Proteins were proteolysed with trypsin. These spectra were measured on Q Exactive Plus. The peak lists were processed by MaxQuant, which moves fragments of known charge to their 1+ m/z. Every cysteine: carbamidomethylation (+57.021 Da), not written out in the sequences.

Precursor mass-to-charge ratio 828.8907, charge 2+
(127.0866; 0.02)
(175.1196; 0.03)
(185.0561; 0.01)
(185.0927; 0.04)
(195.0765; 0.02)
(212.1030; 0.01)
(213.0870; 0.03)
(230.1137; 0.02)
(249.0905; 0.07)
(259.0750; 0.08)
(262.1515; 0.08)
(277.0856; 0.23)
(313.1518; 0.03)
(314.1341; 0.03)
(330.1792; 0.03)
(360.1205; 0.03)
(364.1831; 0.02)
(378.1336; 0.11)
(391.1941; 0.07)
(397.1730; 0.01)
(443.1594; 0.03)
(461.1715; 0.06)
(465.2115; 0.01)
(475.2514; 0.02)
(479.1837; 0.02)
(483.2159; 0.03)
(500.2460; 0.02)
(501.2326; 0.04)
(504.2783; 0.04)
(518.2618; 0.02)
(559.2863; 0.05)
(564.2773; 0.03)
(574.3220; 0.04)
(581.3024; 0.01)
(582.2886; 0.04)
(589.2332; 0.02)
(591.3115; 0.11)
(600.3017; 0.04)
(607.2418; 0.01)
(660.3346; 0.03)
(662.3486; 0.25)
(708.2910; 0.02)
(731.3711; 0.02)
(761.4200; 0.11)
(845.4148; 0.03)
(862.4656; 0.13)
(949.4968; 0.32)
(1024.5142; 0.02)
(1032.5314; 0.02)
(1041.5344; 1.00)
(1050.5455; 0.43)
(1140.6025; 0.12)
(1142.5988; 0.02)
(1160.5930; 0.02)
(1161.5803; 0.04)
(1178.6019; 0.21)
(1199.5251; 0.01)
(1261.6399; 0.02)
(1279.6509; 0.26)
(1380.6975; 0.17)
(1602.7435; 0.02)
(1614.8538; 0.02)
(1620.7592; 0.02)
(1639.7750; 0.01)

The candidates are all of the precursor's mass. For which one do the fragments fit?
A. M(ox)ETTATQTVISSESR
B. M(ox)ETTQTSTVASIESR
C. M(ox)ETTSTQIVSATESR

The answer is M(ox)ETTQTSTVASIESR, option B. b and y ions matched to peaks: 9 for A, 19 for B and 10 for C.

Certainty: 0.99
Fragment annotation:
y(1) 175.1196
y(2) 262.1515
y(3) 391.1941
y(4) 504.2783
y(5) 591.3115
y(6) 662.3486
y(7) 761.4200
y(8) 862.4656
y(9) 949.4968
y(9)^2 475.2514
y(10) 1050.5455
y(11) 1178.6019
y(12) 1279.6509
y(13) 1380.6975
b(2) 277.0856
b(3) 378.1336
b(4) 479.1837
b(5) 607.2418
b(6) 708.2910
y(10)-18 1032.5314
y(11)-18 1160.5930
y(11)-17 1161.5803
y(12)-18 1261.6399
b(2)-64 213.0870
b(2)-18 259.0750
b(3)-64 314.1341
b(3)-18 360.1205
b(4)-18 461.1715
b(5)-18 589.2332
a(2) 249.0905
int TQ-18 212.1030
int TQ 230.1137